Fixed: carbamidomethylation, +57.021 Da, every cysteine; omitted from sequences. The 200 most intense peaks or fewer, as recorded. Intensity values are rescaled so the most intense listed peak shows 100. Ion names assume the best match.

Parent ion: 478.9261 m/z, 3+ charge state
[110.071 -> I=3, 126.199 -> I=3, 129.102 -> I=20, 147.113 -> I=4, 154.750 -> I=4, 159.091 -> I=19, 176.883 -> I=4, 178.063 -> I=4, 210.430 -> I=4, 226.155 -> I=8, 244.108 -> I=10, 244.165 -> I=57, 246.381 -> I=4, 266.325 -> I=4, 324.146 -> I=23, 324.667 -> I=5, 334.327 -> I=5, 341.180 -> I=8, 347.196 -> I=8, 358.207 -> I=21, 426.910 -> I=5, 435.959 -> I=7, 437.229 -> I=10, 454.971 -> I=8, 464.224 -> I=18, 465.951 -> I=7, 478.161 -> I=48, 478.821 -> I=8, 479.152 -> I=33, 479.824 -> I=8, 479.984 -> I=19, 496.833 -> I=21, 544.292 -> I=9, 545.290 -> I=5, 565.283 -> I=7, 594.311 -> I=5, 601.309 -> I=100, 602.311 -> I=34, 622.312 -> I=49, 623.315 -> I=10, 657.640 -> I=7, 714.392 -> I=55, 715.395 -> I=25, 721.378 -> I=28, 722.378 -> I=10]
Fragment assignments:
147.113 → y1
244.165 → y2
358.207 → y3
544.292 → y4
601.309 → y5
714.392 → y6
324.146 → b2
437.229 → b3
565.283 → b4
622.312 → b5
721.378 → b6
129.102 → y1-H2O
226.155 → y2-H2O
341.180 → y3-NH3
594.311 → a5
244.108 → internal-GW
110.071 → imm. H
159.091 → imm. W
545.290 → y4 13C
602.311 → y5 13C
623.315 → b5 13C
715.395 → y6 13C
722.378 → b6 13C
Shortlist: {"WHLQGVLGWNPK": "99%"}
Mods: none
Molecular formula: C69H99N19O15
Calculated monoisotopic mass: 1433.7568 Da
Matched intensity: 69%
Bond coverage: 10 of 11
Protein: Vasoactive intestinal polypeptide receptor 1 (VIPR1, P32241)
Residues: 406-417
Measured neutral mass: 1433.756 Da
Order taken from the database: W1-H2

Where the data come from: The sample originates from Homo sapiens. The enzyme used for digestion was trypsin. Fragmentation method: HCD.